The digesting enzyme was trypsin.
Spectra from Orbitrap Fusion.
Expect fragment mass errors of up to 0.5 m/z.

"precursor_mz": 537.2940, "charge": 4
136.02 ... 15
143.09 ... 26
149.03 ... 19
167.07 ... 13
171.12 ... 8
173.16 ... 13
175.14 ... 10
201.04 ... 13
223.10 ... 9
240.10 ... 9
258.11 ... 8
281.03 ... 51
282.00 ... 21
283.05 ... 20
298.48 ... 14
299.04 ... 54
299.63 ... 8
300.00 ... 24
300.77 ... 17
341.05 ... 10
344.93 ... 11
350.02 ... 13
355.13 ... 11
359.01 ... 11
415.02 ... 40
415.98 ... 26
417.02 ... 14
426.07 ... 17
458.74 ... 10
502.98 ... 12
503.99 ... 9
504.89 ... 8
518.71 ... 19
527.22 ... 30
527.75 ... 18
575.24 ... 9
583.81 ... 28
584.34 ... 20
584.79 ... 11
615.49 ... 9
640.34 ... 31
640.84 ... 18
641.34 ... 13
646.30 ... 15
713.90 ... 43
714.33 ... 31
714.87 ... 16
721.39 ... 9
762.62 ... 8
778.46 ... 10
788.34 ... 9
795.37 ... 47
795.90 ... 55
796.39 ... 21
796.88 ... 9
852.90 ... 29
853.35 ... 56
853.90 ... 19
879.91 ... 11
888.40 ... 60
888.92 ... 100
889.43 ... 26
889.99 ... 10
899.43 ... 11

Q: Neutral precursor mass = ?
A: By the relation M = (m/z − 1.00728) × 4, M is 2145.147 Da.

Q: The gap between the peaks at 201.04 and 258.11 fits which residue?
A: Taking the difference yields 57.07, in agreement with glycine (G), residue mass 57.02.

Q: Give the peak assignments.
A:
175.14: y1
646.30: y5
583.81: y9++
640.34: y10++
713.90: y11++
795.90: y12++
853.35: y13++
888.92: y14++
201.04: b2
258.11: b3
240.10: b3-H2O
173.16: a2
136.02: immonium Y

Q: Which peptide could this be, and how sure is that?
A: LSGIADYFLIHNRPIFNR
How sure: 99%
Close rivals: none close

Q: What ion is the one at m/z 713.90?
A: m/z 713.90 represents y11++, namely the last 11 residues (FLIHNRPIFNR), charge 2+.

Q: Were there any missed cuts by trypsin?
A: None present.